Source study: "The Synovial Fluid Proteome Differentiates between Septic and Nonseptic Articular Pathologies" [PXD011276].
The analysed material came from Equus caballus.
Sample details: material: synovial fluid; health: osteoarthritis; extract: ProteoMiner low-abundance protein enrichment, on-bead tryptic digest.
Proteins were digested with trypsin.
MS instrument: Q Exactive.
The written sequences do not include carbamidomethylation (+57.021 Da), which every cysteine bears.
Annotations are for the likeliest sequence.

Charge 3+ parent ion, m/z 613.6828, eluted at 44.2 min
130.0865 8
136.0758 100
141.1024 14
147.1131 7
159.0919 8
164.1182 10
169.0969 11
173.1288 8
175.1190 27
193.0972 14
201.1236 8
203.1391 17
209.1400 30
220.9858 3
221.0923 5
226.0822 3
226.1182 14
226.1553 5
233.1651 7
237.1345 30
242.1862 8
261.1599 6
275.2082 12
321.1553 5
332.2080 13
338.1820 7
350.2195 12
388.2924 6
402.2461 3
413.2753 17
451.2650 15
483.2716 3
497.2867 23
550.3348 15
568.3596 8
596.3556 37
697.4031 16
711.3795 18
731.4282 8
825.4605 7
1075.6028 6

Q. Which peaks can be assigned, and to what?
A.
* 147.1131 = y1
* 275.2082 = y2
* 388.2924 = y3
* 731.4282 = y6
* 1075.6028 = y10
* 237.1345 = b2
* 350.2195 = b3
* 497.2867 = b4
* 596.3556 = b5
* 130.0865 = y1-17
* 332.2080 = b3-18
* 209.1400 = a2
* 568.3596 = a5
* 226.1182 = internal PAG

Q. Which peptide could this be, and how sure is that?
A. HVIFVPAGSSLEDVLKK (near certain, 99%)
Apparently also in the isolation window: YNQGNQSGYQFVLYR (3+, m/z 612.96): y1 175.1190, y2 338.1820, y3 451.2650, y4 550.3348, y5 697.4031, y6 825.4605